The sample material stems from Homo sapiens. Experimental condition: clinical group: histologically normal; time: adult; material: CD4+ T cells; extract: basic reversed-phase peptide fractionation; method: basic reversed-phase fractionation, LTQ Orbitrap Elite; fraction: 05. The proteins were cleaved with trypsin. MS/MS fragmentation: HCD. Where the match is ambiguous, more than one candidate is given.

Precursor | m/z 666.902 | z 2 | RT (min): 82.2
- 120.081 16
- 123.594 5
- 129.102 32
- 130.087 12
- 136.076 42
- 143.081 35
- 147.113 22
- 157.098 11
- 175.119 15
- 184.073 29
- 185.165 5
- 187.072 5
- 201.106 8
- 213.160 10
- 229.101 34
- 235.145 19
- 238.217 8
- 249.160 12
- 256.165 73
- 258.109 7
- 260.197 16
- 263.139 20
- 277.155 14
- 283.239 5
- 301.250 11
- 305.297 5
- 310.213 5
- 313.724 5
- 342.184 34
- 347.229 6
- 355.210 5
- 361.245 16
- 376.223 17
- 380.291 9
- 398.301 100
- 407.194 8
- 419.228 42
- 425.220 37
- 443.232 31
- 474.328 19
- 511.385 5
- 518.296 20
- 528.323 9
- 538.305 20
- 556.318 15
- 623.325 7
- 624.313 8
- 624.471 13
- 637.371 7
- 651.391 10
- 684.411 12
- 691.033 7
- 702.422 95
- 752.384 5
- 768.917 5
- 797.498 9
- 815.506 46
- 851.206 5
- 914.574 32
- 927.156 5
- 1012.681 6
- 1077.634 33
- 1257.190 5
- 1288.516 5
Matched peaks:
702.422: y6
256.165: b2
815.506: y7
136.076: imm Y
419.228: b3
143.081: b1
229.101: internal PM
342.184: internal LPM
1077.634: y9
129.102: y1-H2O
914.574: y8
443.232: internal PMLT
147.113: y1
263.139: internal YV
518.296: b4
235.145: internal YV-CO
474.328: y4
376.223: internal IYV
361.245: y3
260.197: y2
556.318: internal PMLTI
277.155: internal IY
249.160: internal IY-CO
130.087: y1-NH3
684.411: y6-H2O
213.160: internal VL
797.498: y7-H2O
201.106: internal PM-CO
185.165: internal VL-CO
310.213: internal VLP
What it could be: {"(+43.01)-VIYVLPMLTIK": "near certain"}
Chemical formula: C64H109N13O15S; Calculated monoisotopic mass: 1331.7887 Da; Protein match: Leucine--tRNA ligase, cytoplasmic (LARS1, Q9P2J5); Location: 371-381; Observed mass: 1331.789 Da